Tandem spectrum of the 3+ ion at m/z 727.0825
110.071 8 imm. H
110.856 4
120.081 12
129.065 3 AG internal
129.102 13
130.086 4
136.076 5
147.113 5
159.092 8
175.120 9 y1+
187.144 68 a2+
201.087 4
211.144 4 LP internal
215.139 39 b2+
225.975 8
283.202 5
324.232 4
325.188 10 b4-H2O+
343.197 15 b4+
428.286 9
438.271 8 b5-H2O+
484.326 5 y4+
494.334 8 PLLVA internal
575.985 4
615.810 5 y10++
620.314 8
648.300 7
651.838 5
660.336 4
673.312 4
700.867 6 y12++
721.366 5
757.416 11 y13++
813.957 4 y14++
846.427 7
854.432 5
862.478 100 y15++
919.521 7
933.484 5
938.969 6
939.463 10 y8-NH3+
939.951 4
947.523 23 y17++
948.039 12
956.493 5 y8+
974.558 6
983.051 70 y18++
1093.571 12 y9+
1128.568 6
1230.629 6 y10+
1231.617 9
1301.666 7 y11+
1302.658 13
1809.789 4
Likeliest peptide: TLAGLPLLVAHHDDEIPVLR
Certainty: high
Close rivals: none close
Mods: none; Precursor mass error: +4.4 ppm; Precursor neutral mass: 2178.226 Da; Order not fixed by the main ion series: T1-L2, D13-I16, P17-L19

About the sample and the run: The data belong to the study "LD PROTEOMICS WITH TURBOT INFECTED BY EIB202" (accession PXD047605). Origin (species): Scophthalmus maximus. Conditions of this sample: material: liver lipid droplets; time: 48 hours post-injection; treatment: PBS injection (control). Proteolytic enzyme: trypsin. Peptides were fragmented with HCD and the spectra were recorded on Q Exactive HF.